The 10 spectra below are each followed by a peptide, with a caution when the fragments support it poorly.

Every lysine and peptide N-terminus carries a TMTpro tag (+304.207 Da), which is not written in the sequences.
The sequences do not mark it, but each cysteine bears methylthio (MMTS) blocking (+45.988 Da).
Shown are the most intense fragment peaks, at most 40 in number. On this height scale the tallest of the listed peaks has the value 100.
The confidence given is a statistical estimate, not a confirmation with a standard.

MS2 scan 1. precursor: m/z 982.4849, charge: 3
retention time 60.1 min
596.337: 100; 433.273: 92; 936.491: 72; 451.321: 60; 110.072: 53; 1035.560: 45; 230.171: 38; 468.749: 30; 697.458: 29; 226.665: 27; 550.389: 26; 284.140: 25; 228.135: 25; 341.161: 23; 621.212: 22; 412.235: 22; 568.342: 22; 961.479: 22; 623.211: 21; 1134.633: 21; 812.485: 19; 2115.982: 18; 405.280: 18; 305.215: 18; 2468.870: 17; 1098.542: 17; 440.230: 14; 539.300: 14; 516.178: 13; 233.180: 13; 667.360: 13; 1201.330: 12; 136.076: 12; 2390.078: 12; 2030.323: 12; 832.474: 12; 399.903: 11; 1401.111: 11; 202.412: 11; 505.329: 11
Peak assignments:
y1: 451.321
y2: 550.389
y3: 697.458
y4: 812.485
y5: 961.479
y6: 1098.542
b1: 433.273
b2: 596.337
b5: 936.491
b6: 1035.560
b7: 1134.633
b15-H2O: 2115.982
a1: 405.280
a2: 568.342
internal VQ: 228.135
internal PW: 284.140
internal PWG: 341.161
internal PWGV: 440.230
internal PWGVV: 539.300
internal PWGVVQ: 667.360
imm(H): 110.072
imm(Y): 136.076
intact tag: 305.215
Putative peptide: QYPWGVVQVENENHCDFVK, very high
Mods: only the fixed ones
Molecular formula: C120[13C]14H199N29[15N]4O37S2
Monoisotopic mass: 2944.4497 Da
Bond coverage: 11 of 18
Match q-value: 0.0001

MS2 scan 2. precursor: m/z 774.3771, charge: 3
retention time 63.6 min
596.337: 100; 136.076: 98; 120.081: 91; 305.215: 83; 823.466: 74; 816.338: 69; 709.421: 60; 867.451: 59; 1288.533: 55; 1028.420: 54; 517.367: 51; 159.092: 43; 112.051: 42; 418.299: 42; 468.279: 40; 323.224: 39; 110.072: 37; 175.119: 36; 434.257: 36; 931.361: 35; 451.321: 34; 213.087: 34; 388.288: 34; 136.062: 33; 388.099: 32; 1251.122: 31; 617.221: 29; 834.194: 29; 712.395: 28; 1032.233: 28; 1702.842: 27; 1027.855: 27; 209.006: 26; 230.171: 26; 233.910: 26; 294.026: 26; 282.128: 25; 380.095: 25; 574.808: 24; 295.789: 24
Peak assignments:
y1: 175.119
y6: 816.338
y7: 931.361
y8: 1028.420
y10: 1288.533
b1: 468.279
b2: 596.337
b3: 709.421
b4: 823.466
internal TEC: 380.095
imm(Y): 136.076
intact tag: 305.215
Putative peptide: YQLNLPPYPDTECVYR, very high
Mods: only the fixed ones
Molecular formula: C99[13C]7H158N22[15N]2O30S2
Monoisotopic mass: 2320.1193 Da
Bond coverage: 9 of 15
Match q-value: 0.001
Taxon: Homo sapiens

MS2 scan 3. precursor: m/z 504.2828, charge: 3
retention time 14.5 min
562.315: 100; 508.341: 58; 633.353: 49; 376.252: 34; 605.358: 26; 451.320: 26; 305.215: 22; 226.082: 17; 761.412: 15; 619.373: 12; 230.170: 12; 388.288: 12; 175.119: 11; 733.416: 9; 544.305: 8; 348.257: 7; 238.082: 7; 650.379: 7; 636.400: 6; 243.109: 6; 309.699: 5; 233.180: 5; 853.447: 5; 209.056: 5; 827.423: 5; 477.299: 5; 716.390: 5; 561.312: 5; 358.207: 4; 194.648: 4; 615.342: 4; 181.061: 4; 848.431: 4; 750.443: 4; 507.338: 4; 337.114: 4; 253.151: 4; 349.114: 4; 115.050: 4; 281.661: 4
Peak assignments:
y1: 451.320
y2: 508.341
y3: 636.400
y4: 750.443
b1: 376.252
b3: 562.315
b4: 633.353
b5: 761.412
y3-NH3: 619.373
y4-NH3: 733.416
b3-H2O: 544.305
b4-H2O: 615.342
a1: 348.257
a2: 477.299
a4: 605.358
internal QN: 243.109
intact tag: 305.215
Putative peptide: AEGAQNQGK, very high
Mods: only the fixed ones
Molecular formula: C51[13C]14H109N15[15N]4O21
Monoisotopic mass: 1509.8397 Da
Bond coverage: 7 of 8
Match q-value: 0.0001
Taxon: Homo sapiens

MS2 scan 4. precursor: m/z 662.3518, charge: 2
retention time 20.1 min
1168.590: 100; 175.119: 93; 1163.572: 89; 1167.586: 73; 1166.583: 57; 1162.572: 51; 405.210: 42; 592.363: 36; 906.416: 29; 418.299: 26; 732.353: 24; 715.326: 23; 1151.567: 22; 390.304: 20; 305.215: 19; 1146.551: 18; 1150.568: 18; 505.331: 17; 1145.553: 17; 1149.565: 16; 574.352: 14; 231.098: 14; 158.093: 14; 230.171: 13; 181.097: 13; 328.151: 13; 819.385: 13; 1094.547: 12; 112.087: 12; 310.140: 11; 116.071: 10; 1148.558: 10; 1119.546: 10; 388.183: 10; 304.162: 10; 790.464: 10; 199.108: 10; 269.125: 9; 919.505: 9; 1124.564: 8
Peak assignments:
y1: 175.119
y2: 304.162
y3: 405.210
y6: 732.353
y7: 819.385
y8: 906.416
b1: 418.299
b2: 505.331
b3: 592.363
b5: 790.464
b6: 919.505
y1-NH3: 158.093
y3-NH3: 388.183
y6-NH3: 715.326
b3-H2O: 574.352
a1: 390.304
internal PTE-H2O: 310.140
internal PTE: 328.151
imm(R-NH3): 112.087
intact tag: 305.215
Putative peptide: ISSPTETER, very high
Mods: only the fixed ones
Molecular formula: C49[13C]7H95N13[15N]2O21
Monoisotopic mass: 1322.7002 Da
Bond coverage: 7 of 8
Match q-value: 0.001
Taxon: Homo sapiens

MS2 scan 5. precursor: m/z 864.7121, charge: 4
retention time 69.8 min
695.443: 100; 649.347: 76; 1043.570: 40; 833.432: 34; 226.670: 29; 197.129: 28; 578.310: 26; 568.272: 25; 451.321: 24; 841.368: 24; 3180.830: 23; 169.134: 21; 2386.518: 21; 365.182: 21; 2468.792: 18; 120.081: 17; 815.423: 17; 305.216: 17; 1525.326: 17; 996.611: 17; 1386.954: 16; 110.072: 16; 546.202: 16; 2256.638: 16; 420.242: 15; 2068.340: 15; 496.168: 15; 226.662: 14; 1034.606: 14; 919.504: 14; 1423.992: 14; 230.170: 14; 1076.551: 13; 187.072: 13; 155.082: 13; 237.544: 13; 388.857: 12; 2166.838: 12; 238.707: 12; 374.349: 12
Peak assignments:
y1: 451.321
y3: 695.443
y6: 996.611
b1: 420.242
b3: 578.310
b4: 649.347
b6: 833.432
b8: 1043.570
b6-H2O: 815.423
internal PG: 155.082
internal PV-CO: 169.134
internal AD: 187.072
internal PV: 197.129
internal PGADNL: 568.272
imm(F): 120.081
intact tag: 305.216
Putative peptide: DSAAPSPIPGADNLSADPVVSPPTSIPFK, high
Mods: only the fixed ones
Molecular formula: C143[13C]14H249N33[15N]4O49
Monoisotopic mass: 3454.8481 Da
Bond coverage: 8 of 28
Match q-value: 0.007
Taxon: Homo sapiens

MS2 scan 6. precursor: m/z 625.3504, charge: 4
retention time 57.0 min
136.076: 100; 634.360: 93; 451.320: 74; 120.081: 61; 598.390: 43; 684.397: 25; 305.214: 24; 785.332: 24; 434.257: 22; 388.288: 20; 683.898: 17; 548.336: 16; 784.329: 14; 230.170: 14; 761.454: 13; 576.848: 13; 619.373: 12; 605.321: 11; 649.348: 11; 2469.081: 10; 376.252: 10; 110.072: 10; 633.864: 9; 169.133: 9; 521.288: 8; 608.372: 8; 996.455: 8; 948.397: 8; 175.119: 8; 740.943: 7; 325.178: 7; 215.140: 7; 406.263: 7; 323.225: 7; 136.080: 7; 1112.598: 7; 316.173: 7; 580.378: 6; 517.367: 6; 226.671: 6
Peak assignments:
y1: 451.320
y2: 598.390
y3: 761.454
b1: 434.257
b2: 521.288
b3: 649.348
b5 2+: 576.848
b6 2+: 634.360
b7 2+: 683.898
y2-H2O: 580.378
a1: 406.263
internal KD: 548.336
internal AKD: 619.373
imm(F): 120.081
imm(Y): 136.076
intact tag: 305.214
b7 2+ isotope: 684.397
Putative peptide: ESQAKDVIEEYFK, very high
Mods: only the fixed ones
Molecular formula: C95[13C]21H183N19[15N]6O34
Monoisotopic mass: 2497.3886 Da
Bond coverage: 9 of 12
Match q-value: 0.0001
Taxon: Homo sapiens

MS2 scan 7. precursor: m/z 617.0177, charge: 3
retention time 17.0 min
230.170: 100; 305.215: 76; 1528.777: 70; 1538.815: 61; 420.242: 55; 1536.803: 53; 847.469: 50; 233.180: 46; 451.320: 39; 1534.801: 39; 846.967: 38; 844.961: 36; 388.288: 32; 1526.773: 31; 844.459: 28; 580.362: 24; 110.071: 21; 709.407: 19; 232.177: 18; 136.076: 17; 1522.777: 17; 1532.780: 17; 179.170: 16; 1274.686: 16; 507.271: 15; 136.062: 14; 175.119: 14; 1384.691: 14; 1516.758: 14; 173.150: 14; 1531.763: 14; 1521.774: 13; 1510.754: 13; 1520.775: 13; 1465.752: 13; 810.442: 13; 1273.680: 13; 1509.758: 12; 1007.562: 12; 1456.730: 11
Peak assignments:
y1: 451.320
y2: 580.362
y3: 709.407
b1: 420.242
b2: 507.271
intact tag: 305.215
Putative peptide: DSSGGKEEK, high
Mods: only the fixed ones
Molecular formula: C60[13C]21H136N14[15N]6O27
Monoisotopic mass: 1848.0410 Da
Bond coverage: 5 of 8
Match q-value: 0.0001
Taxon: Homo sapiens

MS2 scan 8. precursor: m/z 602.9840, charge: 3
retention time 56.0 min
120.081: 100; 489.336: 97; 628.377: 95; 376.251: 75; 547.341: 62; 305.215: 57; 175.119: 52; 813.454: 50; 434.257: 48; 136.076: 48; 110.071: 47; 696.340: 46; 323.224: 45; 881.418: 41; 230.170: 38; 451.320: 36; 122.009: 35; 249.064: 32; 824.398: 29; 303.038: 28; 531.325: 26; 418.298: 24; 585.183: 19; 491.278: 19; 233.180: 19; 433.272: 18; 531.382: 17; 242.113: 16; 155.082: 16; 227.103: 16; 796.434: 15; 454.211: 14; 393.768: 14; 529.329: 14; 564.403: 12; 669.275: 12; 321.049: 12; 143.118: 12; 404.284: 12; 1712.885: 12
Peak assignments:
y1: 175.119
y5: 531.325
y6: 628.377
y8: 813.454
b1: 434.257
b2: 547.341
b3: 696.340
b4: 824.398
b5: 881.418
y8-NH3: 796.434
b2-H2O: 529.329
internal PGS: 242.113
intact tag: 305.215
Putative peptide: ELCQGLGQPGSVLR, very high
Mods: only the fixed ones
Molecular formula: C70[13C]7H132N20[15N]2O23S2
Monoisotopic mass: 1805.9453 Da
Bond coverage: 9 of 13
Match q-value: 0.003
Taxon: Homo sapiens

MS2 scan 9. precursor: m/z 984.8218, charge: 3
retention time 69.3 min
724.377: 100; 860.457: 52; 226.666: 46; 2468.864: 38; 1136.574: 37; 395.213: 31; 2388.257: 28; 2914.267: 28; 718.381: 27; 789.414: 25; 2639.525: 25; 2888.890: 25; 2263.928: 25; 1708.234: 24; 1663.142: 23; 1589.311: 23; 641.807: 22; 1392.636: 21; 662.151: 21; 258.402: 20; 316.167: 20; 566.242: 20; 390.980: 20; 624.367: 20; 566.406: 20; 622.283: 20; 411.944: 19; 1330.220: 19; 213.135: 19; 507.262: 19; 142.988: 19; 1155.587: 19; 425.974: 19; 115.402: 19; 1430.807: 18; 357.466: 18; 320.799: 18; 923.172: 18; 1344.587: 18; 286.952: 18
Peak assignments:
y6: 724.377
y10: 1136.574
b4: 718.381
b5: 789.414
b6: 860.457
internal PFA: 316.167
Putative peptide: ANNNAAVAPTTCPLQPVTDPFAFSR, low

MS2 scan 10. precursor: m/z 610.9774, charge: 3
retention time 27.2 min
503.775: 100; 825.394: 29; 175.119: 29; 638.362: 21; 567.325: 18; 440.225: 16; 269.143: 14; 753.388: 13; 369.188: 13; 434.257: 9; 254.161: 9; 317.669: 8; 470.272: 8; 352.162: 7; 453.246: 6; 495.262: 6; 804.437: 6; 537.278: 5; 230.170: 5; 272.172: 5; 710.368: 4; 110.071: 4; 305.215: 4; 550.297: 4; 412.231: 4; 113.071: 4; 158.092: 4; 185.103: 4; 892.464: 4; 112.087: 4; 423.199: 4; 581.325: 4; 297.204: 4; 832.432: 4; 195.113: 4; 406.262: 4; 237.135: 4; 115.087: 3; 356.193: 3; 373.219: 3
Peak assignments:
y1: 175.119
y3: 373.219
y4: 470.272
y5: 567.325
y6: 638.362
y7: 753.388
y9 2+: 503.775
b1: 434.257
b2: 581.325
b3: 710.368
b4: 825.394
y1-NH3: 158.092
y3-NH3: 356.193
y4-NH3: 453.246
y5-NH3: 550.297
y8-NH3: 892.464
y9-NH3 2+: 495.262
a1: 406.262
internal PP: 195.113
internal PR: 254.161
internal DPR: 369.188
internal PRDA: 440.225
internal PRDAP: 537.278
imm(R-NH3): 112.087
intact tag: 305.215
Putative peptide: EFEDPRDAPPPTR, very high
Mods: only the fixed ones
Molecular formula: C74[13C]7H124N20[15N]2O26
Monoisotopic mass: 1829.9233 Da
Bond coverage: 10 of 12
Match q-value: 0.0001
Taxon: Homo sapiens

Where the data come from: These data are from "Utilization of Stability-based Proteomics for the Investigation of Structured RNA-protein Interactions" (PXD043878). The specimen is from Homo sapiens. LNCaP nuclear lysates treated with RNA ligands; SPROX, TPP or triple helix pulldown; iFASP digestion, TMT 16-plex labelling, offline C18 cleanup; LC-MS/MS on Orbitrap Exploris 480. Sample conditions: strain: LNCaP; material: nuclear lysate. The proteins underwent trypsin digestion. The fragmentation method was HCD, and the measurements were made on Orbitrap Exploris 480.